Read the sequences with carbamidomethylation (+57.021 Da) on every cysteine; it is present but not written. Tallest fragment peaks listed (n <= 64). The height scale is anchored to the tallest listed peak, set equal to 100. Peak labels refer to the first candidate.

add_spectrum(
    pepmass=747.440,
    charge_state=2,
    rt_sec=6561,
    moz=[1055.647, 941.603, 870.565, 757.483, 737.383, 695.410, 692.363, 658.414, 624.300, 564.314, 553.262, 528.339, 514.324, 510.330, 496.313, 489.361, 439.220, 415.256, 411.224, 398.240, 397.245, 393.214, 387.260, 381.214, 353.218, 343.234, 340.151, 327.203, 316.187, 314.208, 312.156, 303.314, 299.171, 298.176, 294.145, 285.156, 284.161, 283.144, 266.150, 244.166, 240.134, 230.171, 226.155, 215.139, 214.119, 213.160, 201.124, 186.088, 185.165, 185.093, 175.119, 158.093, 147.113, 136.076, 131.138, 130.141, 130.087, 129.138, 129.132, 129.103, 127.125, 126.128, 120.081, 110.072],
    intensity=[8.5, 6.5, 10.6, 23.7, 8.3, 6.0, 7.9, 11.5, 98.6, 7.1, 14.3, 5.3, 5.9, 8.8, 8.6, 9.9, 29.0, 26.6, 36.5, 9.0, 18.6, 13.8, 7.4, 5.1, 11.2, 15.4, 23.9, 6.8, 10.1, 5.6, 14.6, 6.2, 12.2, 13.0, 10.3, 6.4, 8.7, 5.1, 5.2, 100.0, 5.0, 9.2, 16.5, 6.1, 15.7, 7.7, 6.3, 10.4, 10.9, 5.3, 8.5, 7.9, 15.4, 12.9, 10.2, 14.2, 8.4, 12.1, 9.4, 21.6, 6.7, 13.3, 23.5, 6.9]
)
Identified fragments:
mz,ion
129.103,y1-18
130.087,y1-17
147.113,y1
158.093,int(NA-28)
185.165,int(LV-28)
186.088,int(NA)
201.124,int(VT)
213.160,int(LV)
214.119,int(VN)
215.139,int(TL)
226.155,y2-18
244.166,y2
285.156,int(VNA)
298.176,int(TTL-18)
299.171,int(NAI)
312.156,a3
314.208,int(IVT)
316.187,int(TTL)
327.203,int(LVN)
340.151,b3
343.234,y3
398.240,int(LVNA)
411.224,a4
415.256,int(IVTT)
439.220,b4
553.262,b5
624.300,b6
658.414,y6
737.383,b7
757.483,y7
870.565,y8
941.603,y9
1055.647,y10
Interpretation: [-17.0265]-QDLVNAIVTTLVPK (prob. 0.90)
Molecular formula: C68H116N16O21 | Calculated mass: 1492.8501 Da | Explained intensity: 68% | Bond coverage: 9 of 13 | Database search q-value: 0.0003 | Source protein: BPI fold-containing family B member 1 (Bpifb1, Q61114) | Protein positions: 285-298 | Taxon: Mus musculus | Observed mass: 1492.865 Da

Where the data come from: The sample under study is from Mus musculus. Cleaved with trypsin. Instrument = Q Exactive HF; fragmentation = HCD.